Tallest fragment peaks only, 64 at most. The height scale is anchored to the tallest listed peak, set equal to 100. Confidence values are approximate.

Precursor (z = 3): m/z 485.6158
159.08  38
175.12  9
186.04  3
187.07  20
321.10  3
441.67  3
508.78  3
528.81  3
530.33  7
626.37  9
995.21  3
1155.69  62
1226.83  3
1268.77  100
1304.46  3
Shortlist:
1) DAIVRQELELIR - 90%
PTMs: none
Formula: C63H111N19O20
Calculated monoisotopic mass: 1453.8253 Da
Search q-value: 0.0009
Protein's organism: Caenorhabditis elegans
Neutral mass: 1453.826 Da
Peak annotations: 159.08 a2; 175.12 y1; 187.07 b2; 528.81 y8 2+; 530.33 y4; 626.37 y10-NH3 2+; 1155.69 y9; 1268.77 y10

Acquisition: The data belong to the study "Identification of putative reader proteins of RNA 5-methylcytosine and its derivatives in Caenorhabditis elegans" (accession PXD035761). Sample organism: Caenorhabditis elegans. The sample: material: whole worm lysate, RNA bait pulldown; time: gravid adult; medium: NGM plates with E. coli HB101. Protease for the digest: trypsin. The mass spectrometer was Q Exactive. Processing: isotope clusters collapsed and converted to charge 1; other peaks left as measured.